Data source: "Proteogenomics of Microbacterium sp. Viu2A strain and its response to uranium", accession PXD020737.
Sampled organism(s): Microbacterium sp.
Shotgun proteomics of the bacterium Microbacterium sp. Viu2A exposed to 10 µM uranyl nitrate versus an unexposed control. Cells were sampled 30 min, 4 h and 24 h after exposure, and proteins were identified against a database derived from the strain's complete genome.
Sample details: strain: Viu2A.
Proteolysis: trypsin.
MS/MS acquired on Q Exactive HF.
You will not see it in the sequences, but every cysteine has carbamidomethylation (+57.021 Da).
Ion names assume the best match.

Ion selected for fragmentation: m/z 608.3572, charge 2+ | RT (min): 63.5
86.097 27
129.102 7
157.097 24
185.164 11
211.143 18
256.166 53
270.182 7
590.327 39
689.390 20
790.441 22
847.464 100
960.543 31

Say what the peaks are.
y(6) = 590.327, y(7) = 689.390, y(8) = 790.441, y(9) = 847.464, y(10) = 960.543, b(2) = 157.097, b(3) = 256.166, a(2) = 129.102, GVI internal = 270.182, immonium L/I = 86.097

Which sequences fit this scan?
{"VGVIGTVGTIGSR": 0.99}

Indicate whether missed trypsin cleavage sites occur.
No site was missed.

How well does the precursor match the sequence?
We calculate m/z 608.3564, so the error is +1.3 ppm.

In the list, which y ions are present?
y6, y7, y8, y9 and y10.

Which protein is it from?
Glutamate racemase (murI, A0ACD4BA24, Microbacterium maritypicum), residues 112 to 124.